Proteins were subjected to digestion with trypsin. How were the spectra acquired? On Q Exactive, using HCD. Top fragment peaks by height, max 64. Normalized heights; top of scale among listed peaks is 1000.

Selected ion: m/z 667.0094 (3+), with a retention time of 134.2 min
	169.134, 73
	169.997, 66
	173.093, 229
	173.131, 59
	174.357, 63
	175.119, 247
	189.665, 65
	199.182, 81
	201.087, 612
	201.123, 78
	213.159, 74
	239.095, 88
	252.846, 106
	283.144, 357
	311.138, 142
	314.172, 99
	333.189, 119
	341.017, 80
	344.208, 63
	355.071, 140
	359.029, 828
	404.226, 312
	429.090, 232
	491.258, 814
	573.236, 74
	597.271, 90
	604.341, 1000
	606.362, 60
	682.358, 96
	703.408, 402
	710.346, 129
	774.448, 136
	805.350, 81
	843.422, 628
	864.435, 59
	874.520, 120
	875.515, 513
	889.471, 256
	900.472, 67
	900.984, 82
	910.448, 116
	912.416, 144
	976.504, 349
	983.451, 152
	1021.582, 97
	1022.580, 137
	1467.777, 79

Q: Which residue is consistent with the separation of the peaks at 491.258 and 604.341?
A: A residue mass of 113.084, that of leucine or isoleucine (L/I), matches the observed gap of 113.083.

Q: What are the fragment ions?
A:
175.119 → y1 +R
333.189 → y3 +GT
404.226 → y4 +A
491.258 → y5 +S
604.341 → y6 +I
703.408 → y7 +V
774.448 → y8 +A
889.471 → y9 +D
976.504 → y10 +S
843.422 → y17(2+)
201.087 → b2 +AE
314.172 → b3 +I
710.346 → b7
910.448 → b9 +EA
173.093 → a2
682.358 → a7
173.131 → LS-CO internal
201.123 → LS internal
213.159 → VI internal
597.271 → PPAMEA internal

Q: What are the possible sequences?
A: AEIPPAMEALSDAVISAGTR, probability 99%

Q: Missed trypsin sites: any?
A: No.